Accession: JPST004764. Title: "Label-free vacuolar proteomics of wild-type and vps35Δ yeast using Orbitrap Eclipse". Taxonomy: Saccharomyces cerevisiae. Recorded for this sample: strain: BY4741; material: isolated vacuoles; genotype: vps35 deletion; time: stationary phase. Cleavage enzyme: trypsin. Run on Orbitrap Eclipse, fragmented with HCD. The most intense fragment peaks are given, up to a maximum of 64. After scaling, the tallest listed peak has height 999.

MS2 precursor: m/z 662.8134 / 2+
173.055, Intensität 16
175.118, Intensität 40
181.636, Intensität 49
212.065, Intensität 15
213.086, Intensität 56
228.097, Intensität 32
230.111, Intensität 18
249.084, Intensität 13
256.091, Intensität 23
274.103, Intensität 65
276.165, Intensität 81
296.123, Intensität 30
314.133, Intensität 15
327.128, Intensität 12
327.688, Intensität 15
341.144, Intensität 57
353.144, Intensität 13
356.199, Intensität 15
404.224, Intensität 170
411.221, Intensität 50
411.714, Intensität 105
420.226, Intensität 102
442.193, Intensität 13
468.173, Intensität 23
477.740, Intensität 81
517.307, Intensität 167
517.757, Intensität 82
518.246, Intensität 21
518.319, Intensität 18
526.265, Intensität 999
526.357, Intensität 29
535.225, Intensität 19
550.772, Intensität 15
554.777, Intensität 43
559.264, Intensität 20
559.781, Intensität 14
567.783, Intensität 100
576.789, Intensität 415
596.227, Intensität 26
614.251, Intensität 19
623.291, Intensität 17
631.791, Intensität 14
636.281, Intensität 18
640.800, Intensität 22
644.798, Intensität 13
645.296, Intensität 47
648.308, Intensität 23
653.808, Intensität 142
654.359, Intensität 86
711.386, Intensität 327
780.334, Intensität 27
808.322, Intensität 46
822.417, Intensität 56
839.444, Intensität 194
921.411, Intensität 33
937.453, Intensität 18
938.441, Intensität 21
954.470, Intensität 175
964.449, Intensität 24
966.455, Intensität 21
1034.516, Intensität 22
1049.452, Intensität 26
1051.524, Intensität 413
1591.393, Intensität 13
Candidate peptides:
1. GDTPDQGHLQTR | almost certain, 99%
Modifications: none | Elemental formula: C53H85N19O21 | Calculated mass: 1323.6167 Da | Error: -3.4 ppm | Intensity explained: 86% | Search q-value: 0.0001 | Source protein: Clathrin heavy chain (CHC1, P22137) | Observed mass: 1323.612 Da | Order taken from the database: G1-D2, G7-H8
Annotated peaks:
m/z 175.118: y1 +R
m/z 276.165: y2 +T
m/z 404.224: y3 +Q
m/z 517.307: y4 +L
m/z 711.386: y6 +GH
m/z 356.199: y6++
m/z 839.444: y7 +Q
m/z 420.226: y7++
m/z 954.470: y8 +D
m/z 477.740: y8++
m/z 1051.524: y9 +P
m/z 526.265: y9++
m/z 576.789: y10++ +T
m/z 173.055: b2 +GD
m/z 274.103: b3 +T
m/z 808.322: b8
m/z 1049.452: b10 +LQ
m/z 822.417: y7-NH3
m/z 411.221: y7-H2O++
m/z 411.714: y7-NH3++
m/z 937.453: y8-NH3
m/z 517.757: y9-NH3++
m/z 567.783: y10-H2O++
m/z 256.091: b3-H2O
m/z 353.144: b4-H2O
m/z 468.173: b5-H2O
m/z 596.227: b6-H2O
m/z 653.808: prec-H2O++
m/z 213.086: int. PD
m/z 230.111: int. QT
m/z 296.123: int. DTP-H2O
m/z 314.133: int. DTP
m/z 341.144: int. PDQ
m/z 442.193: int. TPDQ
m/z 535.225: int. PDQGH
m/z 648.308: int. PDQGHL